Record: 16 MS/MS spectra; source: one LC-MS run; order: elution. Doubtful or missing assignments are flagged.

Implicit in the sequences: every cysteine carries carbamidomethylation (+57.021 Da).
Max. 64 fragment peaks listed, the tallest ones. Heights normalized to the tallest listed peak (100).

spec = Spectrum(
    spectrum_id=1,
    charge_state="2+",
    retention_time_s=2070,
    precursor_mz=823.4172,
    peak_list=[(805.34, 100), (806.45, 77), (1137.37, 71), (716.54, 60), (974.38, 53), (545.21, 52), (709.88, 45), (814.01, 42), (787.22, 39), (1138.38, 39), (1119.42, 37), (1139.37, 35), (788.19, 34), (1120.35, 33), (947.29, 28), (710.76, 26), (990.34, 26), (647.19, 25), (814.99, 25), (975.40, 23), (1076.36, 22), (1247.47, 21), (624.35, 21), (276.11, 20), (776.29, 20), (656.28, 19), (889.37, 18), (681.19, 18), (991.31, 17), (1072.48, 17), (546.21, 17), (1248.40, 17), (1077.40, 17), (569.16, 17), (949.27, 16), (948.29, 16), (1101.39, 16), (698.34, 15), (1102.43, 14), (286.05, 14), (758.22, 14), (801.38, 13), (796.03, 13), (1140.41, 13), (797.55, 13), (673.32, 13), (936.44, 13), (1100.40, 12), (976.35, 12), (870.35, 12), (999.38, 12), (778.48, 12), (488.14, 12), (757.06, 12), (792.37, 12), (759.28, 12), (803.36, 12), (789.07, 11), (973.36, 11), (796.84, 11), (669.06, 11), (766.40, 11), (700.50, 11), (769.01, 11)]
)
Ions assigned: 647.19 (y5+), 776.29 (y6+ +E), 889.37 (y7+ +L), 990.34 (y8+ +T), 1119.42 (y9+ +E), 1247.47 (y10+ +K), 624.35 (y10++), 716.54 (y12++ +AI), 286.05 (b3+ +VDA), 656.28 (b6+ +IKE), 870.35 (b8+ +TL), 999.38 (b9+ +E), 758.22 (y6-H2O+), 973.36 (y8-NH3+), 1101.39 (y9-H2O+), 814.01 (p-H2O++), 991.31 (y8+ M+1), 1248.40 (y10+ M+1)
First choice: VDAIKETLENEEQK
Posterior probability: 99%
Competing matches: none
Monoisotopic mass: 1644.8206 Da | Error: -0.5 ppm

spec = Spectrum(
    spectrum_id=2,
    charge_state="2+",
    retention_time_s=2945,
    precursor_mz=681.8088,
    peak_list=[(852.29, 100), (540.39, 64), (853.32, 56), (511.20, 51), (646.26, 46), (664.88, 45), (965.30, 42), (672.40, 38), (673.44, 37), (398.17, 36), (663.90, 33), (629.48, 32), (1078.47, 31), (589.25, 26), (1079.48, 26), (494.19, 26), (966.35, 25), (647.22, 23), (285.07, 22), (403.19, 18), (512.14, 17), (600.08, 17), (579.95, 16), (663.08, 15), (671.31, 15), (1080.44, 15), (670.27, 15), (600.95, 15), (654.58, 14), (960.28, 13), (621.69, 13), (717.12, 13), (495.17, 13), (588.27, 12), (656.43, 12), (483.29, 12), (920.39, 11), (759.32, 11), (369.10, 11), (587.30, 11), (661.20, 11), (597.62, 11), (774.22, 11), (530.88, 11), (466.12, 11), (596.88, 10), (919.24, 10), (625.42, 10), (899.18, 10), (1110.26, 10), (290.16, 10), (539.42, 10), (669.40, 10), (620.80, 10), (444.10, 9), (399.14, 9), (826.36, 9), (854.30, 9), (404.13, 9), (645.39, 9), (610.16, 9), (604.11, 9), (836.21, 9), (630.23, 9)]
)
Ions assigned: 290.16 (y2+ +DR), 403.19 (y3+ +L), 589.25 (y4+ +W), 646.26 (y5+ +G), 759.32 (y6+ +I), 919.24 (y7+ +C), 444.10 (b4+), 604.11 (b5+ +C), 717.12 (b6+ +I), 774.22 (b7+ +G), 960.28 (b8+ +W), 672.40 (p-H2O++), 647.22 (y5+ M+1)
First choice: ADQECIGWLDR
Posterior probability: 99%
Competing matches: none
Monoisotopic mass: 1361.6034 Da | Error: -0.3 ppm

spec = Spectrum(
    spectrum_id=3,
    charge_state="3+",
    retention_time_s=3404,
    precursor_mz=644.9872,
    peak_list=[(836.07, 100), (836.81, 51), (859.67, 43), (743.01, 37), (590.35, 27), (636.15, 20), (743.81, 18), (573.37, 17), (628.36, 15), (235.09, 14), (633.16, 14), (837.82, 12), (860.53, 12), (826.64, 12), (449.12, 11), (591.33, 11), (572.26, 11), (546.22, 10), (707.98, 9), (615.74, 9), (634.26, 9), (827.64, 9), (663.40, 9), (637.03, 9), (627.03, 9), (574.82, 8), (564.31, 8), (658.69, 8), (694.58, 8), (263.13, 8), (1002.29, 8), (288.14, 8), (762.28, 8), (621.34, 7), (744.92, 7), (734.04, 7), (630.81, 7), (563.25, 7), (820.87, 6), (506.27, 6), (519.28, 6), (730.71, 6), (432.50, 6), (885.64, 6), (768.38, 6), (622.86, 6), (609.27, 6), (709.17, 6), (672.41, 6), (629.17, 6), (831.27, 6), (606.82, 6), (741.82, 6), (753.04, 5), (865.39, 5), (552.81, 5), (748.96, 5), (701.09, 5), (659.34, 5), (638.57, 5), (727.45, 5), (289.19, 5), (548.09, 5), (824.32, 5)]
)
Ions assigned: 519.28 (y5+), 590.35 (y6+ +A), 743.01 (y14++), 836.07 (y16++ +GE), 885.64 (y17++ +V), 263.13 (b2+ +YV), 449.12 (b4+ +GE), 546.22 (b5+ +P), 615.74 (b11++), 672.41 (b12++ +I), 707.98 (b13++ +A), 573.37 (y6-NH3+), 659.34 (b6-H2O+), 663.40 (b12-H2O++), 235.09 (a2+), 572.26 (b10++ or y6-H2O+), 591.33 (y6+ M+1)
First choice: YVGEPMSHLESIASSAVR
Posterior probability: 99%
Competing matches: none
Monoisotopic mass: 1931.9411 Da | Error: -0.7 ppm

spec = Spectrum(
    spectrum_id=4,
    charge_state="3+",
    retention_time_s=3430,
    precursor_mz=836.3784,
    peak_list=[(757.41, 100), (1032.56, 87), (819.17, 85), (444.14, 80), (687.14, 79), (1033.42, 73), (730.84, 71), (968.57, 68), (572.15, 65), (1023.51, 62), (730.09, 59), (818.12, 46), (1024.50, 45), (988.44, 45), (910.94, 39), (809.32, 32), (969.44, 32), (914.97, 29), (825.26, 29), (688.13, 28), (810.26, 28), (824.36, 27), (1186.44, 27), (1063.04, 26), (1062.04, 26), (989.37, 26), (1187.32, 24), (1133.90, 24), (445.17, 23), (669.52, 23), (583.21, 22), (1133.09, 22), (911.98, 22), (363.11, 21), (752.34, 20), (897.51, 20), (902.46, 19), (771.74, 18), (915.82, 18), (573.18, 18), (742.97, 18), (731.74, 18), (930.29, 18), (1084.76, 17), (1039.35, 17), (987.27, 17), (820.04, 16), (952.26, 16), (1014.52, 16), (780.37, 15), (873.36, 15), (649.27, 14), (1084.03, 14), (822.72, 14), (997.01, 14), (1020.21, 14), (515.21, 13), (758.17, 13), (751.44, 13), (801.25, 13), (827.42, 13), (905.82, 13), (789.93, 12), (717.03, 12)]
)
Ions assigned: 444.14 (y4+), 515.21 (y5+ +A), 572.15 (y6+ +G), 687.14 (y7+ +D), 873.36 (y8+ +W), 930.29 (y9+ +G), 987.27 (y10+ +G), 771.74 (y15++), 822.72 (y16++ +T), 914.97 (y18++ +GQ), 988.44 (y19++ +F), 1062.04 (y20++ +F), 1133.09 (y22++ +AA), 818.12 (b16++), 910.94 (b17++ +W), 968.57 (b18++ +D), 997.01 (b19++ +G), 1032.56 (b20++ +A), 780.37 (b15-H2O++), 1023.51 (b20-H2O++), 445.17 (y4+ M+1), 573.18 (y6+ M+1), 688.13 (y7+ M+1)
First choice: EIAAFFGQTSHETTGGWDGAPDGR
Posterior probability: 99%
Competing matches: none
Monoisotopic mass: 2506.1149 Da | Error: -0.6 ppm

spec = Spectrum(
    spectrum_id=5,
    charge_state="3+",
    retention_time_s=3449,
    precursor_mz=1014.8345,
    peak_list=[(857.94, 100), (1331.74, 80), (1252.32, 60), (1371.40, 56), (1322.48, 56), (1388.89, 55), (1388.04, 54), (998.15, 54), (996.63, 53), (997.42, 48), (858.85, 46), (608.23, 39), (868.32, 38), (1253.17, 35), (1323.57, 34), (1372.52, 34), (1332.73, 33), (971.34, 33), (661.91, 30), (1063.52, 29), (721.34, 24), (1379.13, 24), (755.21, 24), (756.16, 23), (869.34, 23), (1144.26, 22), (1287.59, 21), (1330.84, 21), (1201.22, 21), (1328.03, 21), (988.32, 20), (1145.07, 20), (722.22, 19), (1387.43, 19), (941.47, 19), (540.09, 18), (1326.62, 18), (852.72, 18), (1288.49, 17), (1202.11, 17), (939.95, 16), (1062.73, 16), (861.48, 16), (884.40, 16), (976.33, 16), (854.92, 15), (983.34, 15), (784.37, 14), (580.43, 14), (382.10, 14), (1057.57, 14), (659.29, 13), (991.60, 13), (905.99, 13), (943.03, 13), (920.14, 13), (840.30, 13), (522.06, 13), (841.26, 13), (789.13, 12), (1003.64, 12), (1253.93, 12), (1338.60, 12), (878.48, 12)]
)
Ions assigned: 661.91 (y12++), 1062.73 (y19++), 1144.26 (y20++ +Y), 1252.32 (y22++ +TD), 1287.59 (y23++ +A), 1388.04 (y25++ +LS), 971.34 (y26+++ +H), 382.10 (b3+ +MHL), 540.09 (b5+ +SA), 976.33 (b9+), 1322.48 (y12+ or y24-H2O++)
First choice: MHLSATDYGPYLQNEPSPLHTTTLVEK
Posterior probability: 90%
Competing matches: none
Monoisotopic mass: 3041.4804 Da | Error: +0.4 ppm

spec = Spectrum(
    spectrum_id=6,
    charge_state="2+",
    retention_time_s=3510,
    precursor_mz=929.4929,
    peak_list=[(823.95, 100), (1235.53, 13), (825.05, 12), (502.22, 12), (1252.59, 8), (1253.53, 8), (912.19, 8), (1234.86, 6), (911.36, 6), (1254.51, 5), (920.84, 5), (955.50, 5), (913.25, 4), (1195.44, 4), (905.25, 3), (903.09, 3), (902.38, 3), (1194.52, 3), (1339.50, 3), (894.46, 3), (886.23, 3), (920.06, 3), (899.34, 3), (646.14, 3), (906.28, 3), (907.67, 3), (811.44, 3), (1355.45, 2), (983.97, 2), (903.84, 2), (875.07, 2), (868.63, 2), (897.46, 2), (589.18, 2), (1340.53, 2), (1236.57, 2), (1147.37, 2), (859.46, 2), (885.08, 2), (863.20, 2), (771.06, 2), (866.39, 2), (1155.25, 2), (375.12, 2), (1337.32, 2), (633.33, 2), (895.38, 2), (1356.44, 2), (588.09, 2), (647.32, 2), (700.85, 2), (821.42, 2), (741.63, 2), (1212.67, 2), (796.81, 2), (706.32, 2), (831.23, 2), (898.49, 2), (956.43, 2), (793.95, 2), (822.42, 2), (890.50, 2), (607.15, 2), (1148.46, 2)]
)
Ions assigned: 375.12 (y3+ +PMK), 646.14 (y6+ +VAT), 955.50 (y9+ +PLV), 1252.59 (y12+ +PEA), 1339.50 (y13+ +S), 903.09 (b9+), 1235.53 (y12-NH3+), 502.22 (b5-NH3+), 589.18 (b6-NH3+), 885.08 (b9-H2O+), 886.23 (b9-NH3+), 1194.52 (b12-H2O+), 1195.44 (b12-NH3+), 956.43 (y9+ M+1), 1236.57 (y12-NH3+ M+1), 1253.53 (y12+ M+1), 1340.53 (y13+ M+1)
First choice: FAVSNSPEAPLVVATPMK
Posterior probability: 90%
Competing matches: none
Monoisotopic mass: 1856.9706 Da | Error: +0.3 ppm

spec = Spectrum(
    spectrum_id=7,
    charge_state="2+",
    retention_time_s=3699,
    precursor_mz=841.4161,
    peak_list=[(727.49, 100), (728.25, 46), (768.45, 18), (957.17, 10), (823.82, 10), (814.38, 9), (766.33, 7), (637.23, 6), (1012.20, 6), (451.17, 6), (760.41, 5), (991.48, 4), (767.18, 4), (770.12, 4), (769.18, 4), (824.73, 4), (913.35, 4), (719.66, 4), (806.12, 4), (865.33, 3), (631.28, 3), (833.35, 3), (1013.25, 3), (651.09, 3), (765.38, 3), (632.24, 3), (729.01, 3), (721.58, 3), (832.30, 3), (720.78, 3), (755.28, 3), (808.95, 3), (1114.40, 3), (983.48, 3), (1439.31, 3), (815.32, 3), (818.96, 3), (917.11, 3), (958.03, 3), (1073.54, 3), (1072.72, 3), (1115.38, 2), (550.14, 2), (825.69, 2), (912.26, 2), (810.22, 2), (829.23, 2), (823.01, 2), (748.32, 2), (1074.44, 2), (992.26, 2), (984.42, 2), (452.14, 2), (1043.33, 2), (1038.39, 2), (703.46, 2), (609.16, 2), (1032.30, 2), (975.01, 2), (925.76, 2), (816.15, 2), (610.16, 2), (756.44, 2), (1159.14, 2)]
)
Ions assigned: 765.38 (y7+), 727.49 (y14++), 1073.54 (b11+), 748.32 (y7-NH3+), 550.14 (b6-H2O+), 957.17 (b10-NH3+), 958.03 (b10-NH3+ M+1), 1074.44 (b11+ M+1)
First choice: EVPGNAAMFGVYEAVK
Posterior probability: 90%
Competing matches: none
Monoisotopic mass: 1680.8181 Da | Error: -0.3 ppm

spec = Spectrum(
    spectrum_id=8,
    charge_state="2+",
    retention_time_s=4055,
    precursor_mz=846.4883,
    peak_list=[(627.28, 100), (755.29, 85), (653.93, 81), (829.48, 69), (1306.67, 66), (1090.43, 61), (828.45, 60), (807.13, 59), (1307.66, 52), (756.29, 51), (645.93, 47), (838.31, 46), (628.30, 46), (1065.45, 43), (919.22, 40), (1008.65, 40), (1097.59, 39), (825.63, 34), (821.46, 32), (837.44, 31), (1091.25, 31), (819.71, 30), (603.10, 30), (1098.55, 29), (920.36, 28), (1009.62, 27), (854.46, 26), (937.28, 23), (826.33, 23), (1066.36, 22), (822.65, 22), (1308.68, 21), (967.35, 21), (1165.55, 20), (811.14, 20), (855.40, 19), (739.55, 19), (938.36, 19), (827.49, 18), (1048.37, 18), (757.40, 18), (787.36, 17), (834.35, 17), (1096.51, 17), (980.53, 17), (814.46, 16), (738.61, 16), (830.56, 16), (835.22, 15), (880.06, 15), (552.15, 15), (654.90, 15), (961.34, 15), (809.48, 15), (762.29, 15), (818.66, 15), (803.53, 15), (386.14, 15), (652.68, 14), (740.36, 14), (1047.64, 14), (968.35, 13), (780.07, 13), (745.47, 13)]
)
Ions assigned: 627.28 (y5+), 755.29 (y6+ +Q), 854.46 (y7+ +V), 967.35 (y8+ +L), 1096.51 (y9+ +E), 1306.67 (y11+ +PI), 653.93 (y11++), 386.14 (b4+), 838.31 (b8+), 937.28 (b9+ +V), 1065.45 (b10+ +Q), 1048.37 (b10-NH3+), 837.44 (p-H2O++), 628.30 (y5+ M+1), 756.29 (y6+ M+1), 968.35 (y8+ M+1), 1066.36 (b10+ M+1), 1307.66 (y11+ M+1)
First choice: INGTPIELVQPEILR
Posterior probability: 90%
Competing matches: none
Monoisotopic mass: 1690.9618 Da | Error: +0.2 ppm

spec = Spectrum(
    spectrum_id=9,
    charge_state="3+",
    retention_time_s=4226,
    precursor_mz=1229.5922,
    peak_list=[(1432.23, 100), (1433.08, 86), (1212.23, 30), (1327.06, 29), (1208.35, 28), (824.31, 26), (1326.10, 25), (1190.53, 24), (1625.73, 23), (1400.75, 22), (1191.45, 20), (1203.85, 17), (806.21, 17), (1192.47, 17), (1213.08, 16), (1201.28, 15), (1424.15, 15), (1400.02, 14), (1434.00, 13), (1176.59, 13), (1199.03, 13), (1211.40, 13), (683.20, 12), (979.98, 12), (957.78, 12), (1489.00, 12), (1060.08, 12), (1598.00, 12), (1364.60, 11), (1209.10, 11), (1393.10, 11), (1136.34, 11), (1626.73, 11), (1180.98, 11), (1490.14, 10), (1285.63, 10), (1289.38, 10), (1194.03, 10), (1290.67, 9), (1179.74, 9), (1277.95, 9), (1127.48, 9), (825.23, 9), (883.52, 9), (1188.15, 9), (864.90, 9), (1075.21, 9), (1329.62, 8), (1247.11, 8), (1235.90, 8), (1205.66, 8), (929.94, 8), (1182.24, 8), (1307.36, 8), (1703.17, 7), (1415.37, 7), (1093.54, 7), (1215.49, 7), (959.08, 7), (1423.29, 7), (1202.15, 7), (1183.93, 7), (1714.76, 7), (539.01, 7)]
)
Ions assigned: 683.20 (y7+), 883.52 (y9+ +SI), 864.90 (y16++), 1190.53 (y21++), 1247.11 (y22++ +L), 1326.10 (y24++ +GT), 1432.23 (y26++ +PD), 1489.00 (y27++ +I), 1625.73 (y30++ +GDT), 1703.17 (y32++ +GV), 824.31 (b9+), 1093.54 (b12+ +PDG), 1714.76 (b17+), 979.98 (b19++ +DE), 1423.29 (y26-H2O++), 1176.59 (b13-H2O+), 825.23 (b9+ M+1)
First choice: APIGVGDTIPDGTLPYFDENDQM(+15.99)QNVSIHSLAAGK
Posterior probability: 90%
Competing matches: none
Monoisotopic mass: 3685.7570 Da | Error: -0.6 ppm

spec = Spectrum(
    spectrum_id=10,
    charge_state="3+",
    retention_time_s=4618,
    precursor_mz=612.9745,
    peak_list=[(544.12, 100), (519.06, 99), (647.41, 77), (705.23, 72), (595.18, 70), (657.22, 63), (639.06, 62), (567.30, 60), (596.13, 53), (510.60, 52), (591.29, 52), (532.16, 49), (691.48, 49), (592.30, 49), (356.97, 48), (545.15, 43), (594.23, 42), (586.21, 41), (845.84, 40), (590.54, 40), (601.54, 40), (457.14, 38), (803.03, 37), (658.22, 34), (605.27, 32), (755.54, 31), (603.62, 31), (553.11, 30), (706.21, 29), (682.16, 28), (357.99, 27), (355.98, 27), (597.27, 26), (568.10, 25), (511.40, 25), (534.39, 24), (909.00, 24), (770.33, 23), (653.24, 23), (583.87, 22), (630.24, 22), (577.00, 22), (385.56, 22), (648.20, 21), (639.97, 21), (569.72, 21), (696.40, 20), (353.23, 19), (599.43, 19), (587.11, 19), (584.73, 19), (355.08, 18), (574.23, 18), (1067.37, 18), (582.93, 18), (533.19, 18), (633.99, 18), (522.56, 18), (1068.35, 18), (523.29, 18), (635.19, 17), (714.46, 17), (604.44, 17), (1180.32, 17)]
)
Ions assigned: 457.14 (y3+ +FYK), 544.12 (y4+ +S), 657.22 (y5+ +I), 770.33 (y6+ +L), 803.03 (y14++), 653.24 (b6+), 1067.37 (b10+), 534.39 (b10++), 1180.32 (b11+ +L), 590.54 (b11++), 647.41 (b12++ +I), 845.84 (b15++ +SFY), 583.87 (y10-H2O++), 545.15 (y4+ M+1), 658.22 (y5+ M+1)
First choice: TMAYSVIDGELISFYK
Posterior probability: 90%
Competing matches: none
Monoisotopic mass: 1835.9015 Da | Error: +0.1 ppm

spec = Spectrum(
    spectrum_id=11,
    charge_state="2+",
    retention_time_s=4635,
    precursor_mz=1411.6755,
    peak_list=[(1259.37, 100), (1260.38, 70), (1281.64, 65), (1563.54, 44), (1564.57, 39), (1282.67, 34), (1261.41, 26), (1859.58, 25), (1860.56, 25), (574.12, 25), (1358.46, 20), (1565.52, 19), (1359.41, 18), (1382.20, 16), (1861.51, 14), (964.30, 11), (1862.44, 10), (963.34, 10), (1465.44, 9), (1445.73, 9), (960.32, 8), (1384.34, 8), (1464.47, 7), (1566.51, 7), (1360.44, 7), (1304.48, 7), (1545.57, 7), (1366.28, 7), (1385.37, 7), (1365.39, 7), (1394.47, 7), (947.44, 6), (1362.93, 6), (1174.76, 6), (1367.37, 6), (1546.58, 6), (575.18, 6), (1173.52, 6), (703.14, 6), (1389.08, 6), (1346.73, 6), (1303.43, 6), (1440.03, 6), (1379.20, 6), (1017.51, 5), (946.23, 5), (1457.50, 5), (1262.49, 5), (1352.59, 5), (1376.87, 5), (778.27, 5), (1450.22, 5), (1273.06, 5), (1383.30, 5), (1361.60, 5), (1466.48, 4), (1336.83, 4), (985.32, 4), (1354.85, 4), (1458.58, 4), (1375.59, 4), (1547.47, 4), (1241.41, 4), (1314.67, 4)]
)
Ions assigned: 574.12 (y5+), 960.32 (y9+), 1259.37 (y12+ +PSD), 1358.46 (y13+ +V), 1457.50 (y14+ +V), 1859.58 (y18+), 1281.64 (y24++), 778.27 (b6+), 963.34 (b8+ +GQ), 1365.39 (b12+), 1464.47 (b13+ +V), 1563.54 (b14+ +V), 1241.41 (y12-H2O+), 946.23 (b8-NH3+), 1545.57 (b14-H2O+), 575.18 (y5+ M+1), 1260.38 (y12+ M+1), 1359.41 (y13+ M+1), 1366.28 (b12+ M+1), 1458.58 (y14+ M+1), 1564.57 (b14+ M+1), 1860.56 (y18+ M+1)
First choice: LFPCLFGQPSSMVVPSDSEGLPSDQK
Posterior probability: 90%
Competing matches: none
Monoisotopic mass: 2821.3303 Da | Error: +2.2 ppm

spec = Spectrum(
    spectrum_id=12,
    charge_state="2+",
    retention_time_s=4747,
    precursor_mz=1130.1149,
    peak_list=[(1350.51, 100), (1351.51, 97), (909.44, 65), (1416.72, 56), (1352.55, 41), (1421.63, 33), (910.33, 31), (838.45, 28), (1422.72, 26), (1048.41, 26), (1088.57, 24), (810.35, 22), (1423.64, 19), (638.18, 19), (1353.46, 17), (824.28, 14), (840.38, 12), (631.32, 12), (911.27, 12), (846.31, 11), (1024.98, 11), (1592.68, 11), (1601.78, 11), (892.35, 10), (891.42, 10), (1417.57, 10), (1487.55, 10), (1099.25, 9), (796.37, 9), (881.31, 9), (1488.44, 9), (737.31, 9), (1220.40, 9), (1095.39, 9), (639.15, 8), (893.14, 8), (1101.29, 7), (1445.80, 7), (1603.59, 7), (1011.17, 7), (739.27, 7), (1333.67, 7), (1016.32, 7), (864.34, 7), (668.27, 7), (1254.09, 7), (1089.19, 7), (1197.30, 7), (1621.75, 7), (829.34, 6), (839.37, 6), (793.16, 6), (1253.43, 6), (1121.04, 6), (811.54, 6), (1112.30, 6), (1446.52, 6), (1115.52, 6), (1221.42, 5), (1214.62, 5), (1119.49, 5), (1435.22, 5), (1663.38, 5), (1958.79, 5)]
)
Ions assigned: 638.18 (y5+), 737.31 (y6+ +V), 824.28 (y7+ +S), 1095.39 (y10+ +GTL), 1253.43 (y12+ +GT), 1350.51 (y13+ +P), 1421.63 (y14+ +A), 796.37 (y16++ +GL), 668.27 (b7+), 838.45 (b9+ +GL), 909.44 (b10+ +A), 1621.75 (b18+), 1333.67 (y13-NH3+), 891.42 (b10-H2O+), 810.35 (a9+), 1121.04 (p-H2O++), 639.15 (y5+ M+1), 839.37 (b9+ M+1), 910.33 (b10+ M+1), 1351.51 (y13+ M+1), 1422.72 (y14+ M+1)
First choice: LVVGDIAGLAPGTGTLSVFTNEK
Posterior probability: 90%
Competing matches: none
Monoisotopic mass: 2258.2158 Da | Error: -0.3 ppm

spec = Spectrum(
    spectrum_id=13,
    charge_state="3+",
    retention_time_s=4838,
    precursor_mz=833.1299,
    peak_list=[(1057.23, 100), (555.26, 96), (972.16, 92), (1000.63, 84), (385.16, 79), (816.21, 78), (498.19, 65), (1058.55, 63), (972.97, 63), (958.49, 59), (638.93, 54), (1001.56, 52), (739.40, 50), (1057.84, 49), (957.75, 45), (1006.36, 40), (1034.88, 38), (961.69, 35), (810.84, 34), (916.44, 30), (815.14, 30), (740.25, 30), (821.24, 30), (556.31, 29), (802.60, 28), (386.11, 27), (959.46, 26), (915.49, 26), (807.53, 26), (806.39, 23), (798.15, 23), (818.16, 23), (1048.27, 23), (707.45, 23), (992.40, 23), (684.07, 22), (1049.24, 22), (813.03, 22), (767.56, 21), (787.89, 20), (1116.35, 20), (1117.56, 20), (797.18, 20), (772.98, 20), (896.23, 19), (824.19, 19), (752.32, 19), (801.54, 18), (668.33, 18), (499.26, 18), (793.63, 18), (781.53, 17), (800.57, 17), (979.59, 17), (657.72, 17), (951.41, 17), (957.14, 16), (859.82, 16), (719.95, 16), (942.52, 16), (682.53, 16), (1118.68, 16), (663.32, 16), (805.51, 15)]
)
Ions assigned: 385.16 (y3+ +PLR), 498.19 (y4+ +L), 555.26 (y5+ +G), 668.33 (y6+ +I), 781.53 (y7+ +L), 916.44 (y16++), 719.95 (b13++), 801.54 (b14++ +Y), 915.49 (b16++ +DL), 972.16 (b17++ +I), 1000.63 (b18++ +G), 1057.23 (b19++ +L), 386.11 (y3+ M+1), 499.26 (y4+ M+1), 556.31 (y5+ M+1)
First choice: IPEKPTCLVELTGYDLIGLPLR
Posterior probability: 90%
Competing matches: none
Monoisotopic mass: 2496.3662 Da | Error: +0.7 ppm

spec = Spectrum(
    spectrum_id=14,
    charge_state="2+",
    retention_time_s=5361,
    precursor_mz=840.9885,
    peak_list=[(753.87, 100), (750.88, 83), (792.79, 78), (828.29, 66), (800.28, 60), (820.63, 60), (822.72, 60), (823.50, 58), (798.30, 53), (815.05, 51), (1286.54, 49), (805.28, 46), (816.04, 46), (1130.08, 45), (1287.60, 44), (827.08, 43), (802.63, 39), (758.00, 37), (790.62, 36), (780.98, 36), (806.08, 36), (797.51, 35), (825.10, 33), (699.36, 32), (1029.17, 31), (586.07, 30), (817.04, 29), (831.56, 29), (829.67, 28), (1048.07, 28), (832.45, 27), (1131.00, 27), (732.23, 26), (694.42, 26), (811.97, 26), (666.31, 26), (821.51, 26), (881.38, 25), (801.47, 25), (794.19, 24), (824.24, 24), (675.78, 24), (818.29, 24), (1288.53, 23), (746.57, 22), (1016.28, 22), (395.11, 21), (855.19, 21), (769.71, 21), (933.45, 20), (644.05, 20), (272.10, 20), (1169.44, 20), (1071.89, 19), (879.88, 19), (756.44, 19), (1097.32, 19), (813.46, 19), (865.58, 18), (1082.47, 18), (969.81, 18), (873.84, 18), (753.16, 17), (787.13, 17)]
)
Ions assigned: 272.10 (y2+ +PR), 800.28 (y7+), 1286.54 (y11+), 644.05 (y11++), 797.51 (y14++ +PPL), 395.11 (b4+), 881.38 (b8+), 801.47 (y7+ M+1), 1287.60 (y11+ M+1)
First choice: SPPLPYLLSSLLQPR
Posterior probability: 85%
Competing matches: none of these (prob. 15%)
Monoisotopic mass: 1679.9610 Da | Error: +0.8 ppm

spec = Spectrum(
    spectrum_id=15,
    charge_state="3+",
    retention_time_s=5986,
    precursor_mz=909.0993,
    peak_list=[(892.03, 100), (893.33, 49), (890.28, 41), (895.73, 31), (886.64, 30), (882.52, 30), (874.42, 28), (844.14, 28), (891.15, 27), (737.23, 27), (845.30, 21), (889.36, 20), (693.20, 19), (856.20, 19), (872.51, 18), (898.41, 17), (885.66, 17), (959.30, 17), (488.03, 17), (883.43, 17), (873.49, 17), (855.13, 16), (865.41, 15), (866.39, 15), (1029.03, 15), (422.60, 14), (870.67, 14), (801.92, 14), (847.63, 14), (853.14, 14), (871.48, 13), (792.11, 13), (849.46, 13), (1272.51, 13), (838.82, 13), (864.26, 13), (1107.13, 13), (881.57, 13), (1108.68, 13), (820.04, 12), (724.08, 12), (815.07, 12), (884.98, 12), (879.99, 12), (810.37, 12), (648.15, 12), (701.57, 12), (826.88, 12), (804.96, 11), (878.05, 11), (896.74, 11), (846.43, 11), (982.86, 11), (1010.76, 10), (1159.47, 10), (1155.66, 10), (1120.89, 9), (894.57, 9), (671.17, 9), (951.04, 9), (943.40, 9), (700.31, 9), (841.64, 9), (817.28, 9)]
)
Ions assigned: 488.03 (y4+), 648.15 (y5+ +C), 844.14 (y7+ +PV), 959.30 (y8+ +D), 1159.47 (b10+), 1272.51 (b11+ +I), 810.37 (b14++ +EAF)
First choice: TTEFNPENILIEAFFDPVCPDTR
Posterior probability: 90%
Competing matches: none
Monoisotopic mass: 2724.2741 Da | Error: +0.7 ppm

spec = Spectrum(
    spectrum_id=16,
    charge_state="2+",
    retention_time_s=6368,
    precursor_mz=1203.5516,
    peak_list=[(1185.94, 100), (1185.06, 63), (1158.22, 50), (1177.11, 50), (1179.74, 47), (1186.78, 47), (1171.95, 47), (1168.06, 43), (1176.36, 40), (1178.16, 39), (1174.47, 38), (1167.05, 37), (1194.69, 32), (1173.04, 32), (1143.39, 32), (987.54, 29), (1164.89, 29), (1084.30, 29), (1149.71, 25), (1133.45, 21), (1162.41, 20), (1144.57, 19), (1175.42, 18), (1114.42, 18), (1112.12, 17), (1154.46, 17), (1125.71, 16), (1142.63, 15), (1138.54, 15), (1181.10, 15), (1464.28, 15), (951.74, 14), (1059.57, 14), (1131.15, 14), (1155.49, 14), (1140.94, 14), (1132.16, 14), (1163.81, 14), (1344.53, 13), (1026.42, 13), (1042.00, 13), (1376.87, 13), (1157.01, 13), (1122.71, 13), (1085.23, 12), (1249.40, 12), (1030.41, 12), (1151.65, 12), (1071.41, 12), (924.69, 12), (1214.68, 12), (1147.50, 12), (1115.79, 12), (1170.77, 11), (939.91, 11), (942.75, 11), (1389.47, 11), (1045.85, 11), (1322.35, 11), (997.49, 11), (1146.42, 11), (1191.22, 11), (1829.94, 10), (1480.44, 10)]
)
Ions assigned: 997.49 (y9+), 1344.53 (y12+ +FIS), 1194.69 (p-H2O++)
First choice: ETVQECVSEFISFITSEASDK
Posterior probability: 55%
Competing matches: HSIGGGSSENAKDDESVGSSSSRR (prob. 10%); none of these (prob. 35%)

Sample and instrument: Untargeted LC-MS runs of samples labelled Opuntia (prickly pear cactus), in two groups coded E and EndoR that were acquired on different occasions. Protease used: trypsin. Note that fragmentation was by CID. The fragment scans are low resolution (about ±0.5 m/z).